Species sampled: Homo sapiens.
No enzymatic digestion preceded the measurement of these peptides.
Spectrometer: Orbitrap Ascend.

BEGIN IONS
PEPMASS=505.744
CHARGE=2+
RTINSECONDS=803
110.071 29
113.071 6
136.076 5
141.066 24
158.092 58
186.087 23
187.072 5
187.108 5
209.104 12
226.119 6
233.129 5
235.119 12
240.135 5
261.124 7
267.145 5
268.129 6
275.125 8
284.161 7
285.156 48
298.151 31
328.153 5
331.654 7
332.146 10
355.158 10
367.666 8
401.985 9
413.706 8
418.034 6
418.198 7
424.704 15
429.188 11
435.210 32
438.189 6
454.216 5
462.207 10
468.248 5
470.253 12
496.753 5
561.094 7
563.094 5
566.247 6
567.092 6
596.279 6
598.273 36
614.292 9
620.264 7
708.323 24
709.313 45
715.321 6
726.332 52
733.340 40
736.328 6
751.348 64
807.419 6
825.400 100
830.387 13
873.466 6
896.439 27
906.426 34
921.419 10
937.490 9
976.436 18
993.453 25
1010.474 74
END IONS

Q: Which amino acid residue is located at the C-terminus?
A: A, alanine.

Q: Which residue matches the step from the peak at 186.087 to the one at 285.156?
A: The gap is 99.069, which matches valine (V), residue mass 99.068.

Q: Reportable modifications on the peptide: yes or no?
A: No, none.

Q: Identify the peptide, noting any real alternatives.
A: NAVQYHHAA (very high, 99%)

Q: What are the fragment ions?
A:
298.151,y3
435.210,y4
598.273,y5
726.332,y6
825.400,y7
896.439,y8
186.087,b2
285.156,b3
355.158,y6-NH3^2+
267.145,b3-H2O
268.129,b3-NH3
158.092,a2
1010.474,precursor
209.104,HA internal
275.125,HH internal
429.188,QYH internal
438.189,YHH internal
566.247,QYHH internal
110.071,H immonium
136.076,Y immonium

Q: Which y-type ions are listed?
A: y3, y4, y5, y6, y7 and y8.

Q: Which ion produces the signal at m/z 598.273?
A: m/z 598.273 corresponds to y5, i.e. the last 5 residues (YHHAA), charge 1+.

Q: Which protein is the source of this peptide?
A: Purine nucleoside phosphorylase LACC1 (LACC1, Q8IV20), residues 29 to 37.

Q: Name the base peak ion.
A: What appears at m/z 825.400 is y7, namely the last 7 residues (VQYHHAA), charge 1+.